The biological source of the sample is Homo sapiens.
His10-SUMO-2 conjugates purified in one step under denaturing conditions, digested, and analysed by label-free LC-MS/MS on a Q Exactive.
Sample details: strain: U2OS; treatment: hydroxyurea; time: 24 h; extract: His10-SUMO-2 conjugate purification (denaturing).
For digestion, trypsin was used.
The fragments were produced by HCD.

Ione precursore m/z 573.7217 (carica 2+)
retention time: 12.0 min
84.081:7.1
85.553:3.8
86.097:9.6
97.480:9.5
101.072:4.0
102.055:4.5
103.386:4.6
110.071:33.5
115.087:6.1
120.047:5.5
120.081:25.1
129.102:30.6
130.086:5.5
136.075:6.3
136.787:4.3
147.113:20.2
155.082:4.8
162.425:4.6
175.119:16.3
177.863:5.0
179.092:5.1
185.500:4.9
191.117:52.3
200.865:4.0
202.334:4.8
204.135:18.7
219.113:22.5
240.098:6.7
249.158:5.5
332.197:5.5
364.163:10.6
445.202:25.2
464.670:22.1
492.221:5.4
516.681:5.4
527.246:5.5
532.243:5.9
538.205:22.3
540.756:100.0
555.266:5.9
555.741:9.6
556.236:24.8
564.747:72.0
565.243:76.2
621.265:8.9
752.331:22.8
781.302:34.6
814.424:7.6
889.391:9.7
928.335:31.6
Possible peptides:
  AFM[+15.9949]C[+57.0215]EQC[+57.0215]GK [very strong]
Formula: C45H71N13O16S3; Monoisotopic mass: 1145.4304 Da; Precursor mass error: -1.3 ppm; Intensity explained: 39%; Taxon: Homo sapiens; Observed mass: 1145.429 Da; Residues whose order the peaks leave open: none
Peak assignments: y1 +K = 147.11; y2 +G = 204.14; y3 +C[+57.0215] = 364.16; y4 +Q = 492.22; y5 +E = 621.27; y6 +C[+57.0215] = 781.30; y7 +M[+15.9949] = 928.34; y7++ = 464.67; y8++ +F = 538.21; b2 +AF = 219.11; y1-H2O = 129.10; y1-NH3 = 130.09; a2 = 191.12; imm. K-NH3 = 84.08; imm. Q = 101.07; imm. E = 102.06; imm. F = 120.08